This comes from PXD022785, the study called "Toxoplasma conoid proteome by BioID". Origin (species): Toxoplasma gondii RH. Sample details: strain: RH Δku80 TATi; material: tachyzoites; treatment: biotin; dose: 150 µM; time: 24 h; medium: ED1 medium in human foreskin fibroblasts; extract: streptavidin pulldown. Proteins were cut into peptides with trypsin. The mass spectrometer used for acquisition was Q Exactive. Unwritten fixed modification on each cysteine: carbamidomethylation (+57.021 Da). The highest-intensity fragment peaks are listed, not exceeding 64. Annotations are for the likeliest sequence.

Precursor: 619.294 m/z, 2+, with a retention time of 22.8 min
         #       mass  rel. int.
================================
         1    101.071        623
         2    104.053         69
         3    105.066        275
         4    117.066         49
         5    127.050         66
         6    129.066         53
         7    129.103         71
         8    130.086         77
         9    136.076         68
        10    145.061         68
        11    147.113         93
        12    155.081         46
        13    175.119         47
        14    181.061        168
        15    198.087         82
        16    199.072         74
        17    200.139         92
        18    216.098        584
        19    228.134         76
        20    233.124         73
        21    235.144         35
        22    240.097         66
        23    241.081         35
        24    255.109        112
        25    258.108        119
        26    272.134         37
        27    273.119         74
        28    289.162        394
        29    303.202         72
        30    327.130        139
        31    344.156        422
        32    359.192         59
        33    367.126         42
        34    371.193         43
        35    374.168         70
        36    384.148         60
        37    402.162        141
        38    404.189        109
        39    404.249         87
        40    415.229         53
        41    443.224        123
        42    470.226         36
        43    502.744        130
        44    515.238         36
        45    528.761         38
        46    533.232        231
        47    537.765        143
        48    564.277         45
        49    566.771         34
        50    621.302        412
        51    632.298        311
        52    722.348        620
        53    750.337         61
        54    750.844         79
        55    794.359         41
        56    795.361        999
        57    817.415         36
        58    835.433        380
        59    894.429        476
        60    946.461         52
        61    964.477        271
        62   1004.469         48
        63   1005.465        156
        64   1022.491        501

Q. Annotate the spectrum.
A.
101.07  imm. Q
136.08  imm. Y
175.12  y1
198.09  b2-H2O
199.07  b2-NH3
200.14  internal-QV-CO
216.10  b2
228.13  internal-QV
272.13  y2-NH3
289.16  y2
327.13  b3-NH3
344.16  b3
404.19  y3
415.23  a4
443.22  b4
502.74  y8-H2O^2
533.23  y4
566.77  y9-H2O^2
632.30  y5
795.36  y6
894.43  y7
1004.47  y8-H2O
1005.47  y8-NH3
1022.49  y8

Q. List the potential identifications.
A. SQQVYVEDNR
Est. probability: 99%
Runners-up: none in contention